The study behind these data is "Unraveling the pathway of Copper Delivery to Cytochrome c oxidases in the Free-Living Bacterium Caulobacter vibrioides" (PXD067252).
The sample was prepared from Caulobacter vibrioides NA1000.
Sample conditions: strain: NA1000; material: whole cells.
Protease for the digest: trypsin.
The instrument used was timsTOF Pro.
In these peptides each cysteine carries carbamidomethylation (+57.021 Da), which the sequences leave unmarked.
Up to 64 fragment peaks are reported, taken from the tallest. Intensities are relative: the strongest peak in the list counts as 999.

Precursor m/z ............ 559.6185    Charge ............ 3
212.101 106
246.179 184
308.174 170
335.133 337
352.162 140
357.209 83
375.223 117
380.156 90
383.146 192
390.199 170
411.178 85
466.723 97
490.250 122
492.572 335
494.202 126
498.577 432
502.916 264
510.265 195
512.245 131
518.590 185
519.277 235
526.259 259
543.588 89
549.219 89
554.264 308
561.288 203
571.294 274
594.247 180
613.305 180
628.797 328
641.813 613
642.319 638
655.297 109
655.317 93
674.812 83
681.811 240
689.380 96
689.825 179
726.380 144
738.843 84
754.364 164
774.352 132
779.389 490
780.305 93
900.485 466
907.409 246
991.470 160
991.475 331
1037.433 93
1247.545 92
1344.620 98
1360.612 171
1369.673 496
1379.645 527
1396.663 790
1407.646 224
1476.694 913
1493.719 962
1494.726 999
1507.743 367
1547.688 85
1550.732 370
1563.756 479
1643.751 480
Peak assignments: y5 (571.294) | y7 +HA (779.389) | y7^2 (390.199) | y9 +PD (991.470) | y12^2 +AGH (628.797) | y13 +I (1369.673) | y14^3 +H (502.916) | y15 +G (1563.756) | b3 +IGH (308.174) | y5-NH3 (554.264)
Call: IGHIAGHPDHAASTHR
Chance of being right: 90%
Alternatives: -
Calculated mass: 1675.8291 Da
Explained intensity: 18%
Source protein: LacI-family transcriptional regulator (CCNA_01020, A0A0H3C5A4)
Organism: Caulobacter vibrioides
Measured neutral mass: 1675.834 Da
Order taken from the database: A5-H7, P8-D9, H10-A11, A12-R16
Probable co-eluting peptide: EGPNGGMHPNKADEVK [z=3] - y2 (246.179) | y3 (375.223) | y4 (490.250) | y5 (561.288) | y6 (689.380) | b8 (780.305) | y13 (1396.663) | y14 (1493.719) | y15 (1550.732)